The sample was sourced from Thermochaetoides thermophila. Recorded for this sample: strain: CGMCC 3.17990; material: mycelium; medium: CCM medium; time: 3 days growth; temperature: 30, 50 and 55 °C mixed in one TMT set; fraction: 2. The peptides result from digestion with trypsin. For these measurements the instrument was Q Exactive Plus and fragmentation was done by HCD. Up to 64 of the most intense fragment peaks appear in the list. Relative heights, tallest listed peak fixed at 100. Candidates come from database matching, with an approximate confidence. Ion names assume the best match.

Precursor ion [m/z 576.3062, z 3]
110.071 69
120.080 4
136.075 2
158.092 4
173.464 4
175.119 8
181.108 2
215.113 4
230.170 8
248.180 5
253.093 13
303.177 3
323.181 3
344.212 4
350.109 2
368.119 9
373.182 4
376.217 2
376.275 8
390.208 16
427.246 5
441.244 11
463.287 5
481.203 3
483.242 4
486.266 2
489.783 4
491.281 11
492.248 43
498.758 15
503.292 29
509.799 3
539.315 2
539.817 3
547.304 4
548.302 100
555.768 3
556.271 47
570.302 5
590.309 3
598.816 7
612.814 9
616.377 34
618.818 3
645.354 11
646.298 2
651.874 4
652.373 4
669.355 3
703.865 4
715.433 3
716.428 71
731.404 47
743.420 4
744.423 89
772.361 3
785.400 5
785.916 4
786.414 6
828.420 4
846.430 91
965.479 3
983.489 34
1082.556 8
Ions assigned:
- 175.119: y1 +R
- 303.177: y3 +AG
- 390.208: y4 +S
- 503.292: y5 +L
- 616.377: y6 +I
- 731.404: y7 +D
- 846.430: y8 +D
- 983.489: y9 +H
- 492.248: y9(2+)
- 1082.556: y10 +V
- 590.309: y11(2+) +P
- 618.818: y12(2+) +G
- 344.212: b2 +[+229.1629]-GG
- 491.281: b3 +F
- 548.302: b4 +G
- 645.354: b5 +P
- 744.423: b6 +V
- 441.244: b7(2+) +H
- 498.758: b8(2+) +D
- 556.271: b9(2+) +D
- 612.814: b10(2+) +I
- 669.355: b11(2+) +L
- 158.092: y1-NH3
- 215.113: y2-NH3
- 373.182: y4-NH3
- 486.266: y5-NH3
- 828.420: y8-H2O
- 965.479: y9-H2O
- 483.242: y9-H2O(2+)
- 703.865: b12-H2O(2+)
- 463.287: a3
- 716.428: a6
- 570.302: p-H2O(3+)
- 253.093: int(HD)
- 368.119: int(HDD)
- 481.203: int(HDDI)
- 110.071: H immonium
- 120.080: F immonium
- 230.170: whole tag
Likeliest peptide: [+229.1629]-GGFGPVHDDILSAGR (secure)
Mods: a TMT 6/10/11-plex tag on the N-terminus | Molecular formula: C73[13C]4H120N21[15N]O23 | Error: -1.9 ppm | Bond coverage: 12 of 14